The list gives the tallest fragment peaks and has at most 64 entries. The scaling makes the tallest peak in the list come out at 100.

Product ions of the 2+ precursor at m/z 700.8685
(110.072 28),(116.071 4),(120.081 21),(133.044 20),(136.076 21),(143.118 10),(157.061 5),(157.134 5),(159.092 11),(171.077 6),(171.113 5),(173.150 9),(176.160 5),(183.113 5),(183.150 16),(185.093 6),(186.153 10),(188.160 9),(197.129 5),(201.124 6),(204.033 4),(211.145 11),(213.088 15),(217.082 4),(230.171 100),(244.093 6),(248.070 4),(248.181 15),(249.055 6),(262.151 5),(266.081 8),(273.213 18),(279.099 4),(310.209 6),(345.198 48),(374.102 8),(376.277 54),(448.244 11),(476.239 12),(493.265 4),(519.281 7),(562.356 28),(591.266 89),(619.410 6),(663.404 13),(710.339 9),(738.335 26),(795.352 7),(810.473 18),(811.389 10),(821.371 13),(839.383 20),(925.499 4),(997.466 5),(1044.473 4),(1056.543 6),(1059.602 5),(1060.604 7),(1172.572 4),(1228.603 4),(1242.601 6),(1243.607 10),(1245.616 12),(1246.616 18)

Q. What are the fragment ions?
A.
* 376.277 = y_1
* 562.356 = y_2
* 663.404 = y_3
* 810.473 = y_4
* 925.499 = y_5
* 1056.543 = y_6
* 345.198 = b_1
* 476.239 = b_2
* 591.266 = b_3
* 738.335 = b_4
* 839.383 = b_5
* 821.371 = b_5-18
* 448.244 = a_2
* 710.339 = a_4
* 811.389 = a_5
* 120.081 = immonium F
* 159.092 = immonium W
* 230.171 = whole tag

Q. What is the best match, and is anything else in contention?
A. [TMT6plex]-DMN[Deamidated]FTWK[TMT6plex] - 0.99

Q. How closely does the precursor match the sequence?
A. Since the calculated m/z is 700.8679, the error works out to +0.9 ppm.

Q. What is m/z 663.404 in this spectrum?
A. The signal at m/z 663.404 corresponds to y_3, namely the last 3 residues (TWK), charge 1+.

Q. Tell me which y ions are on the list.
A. y1, y2, y3, y4, y5 and y6.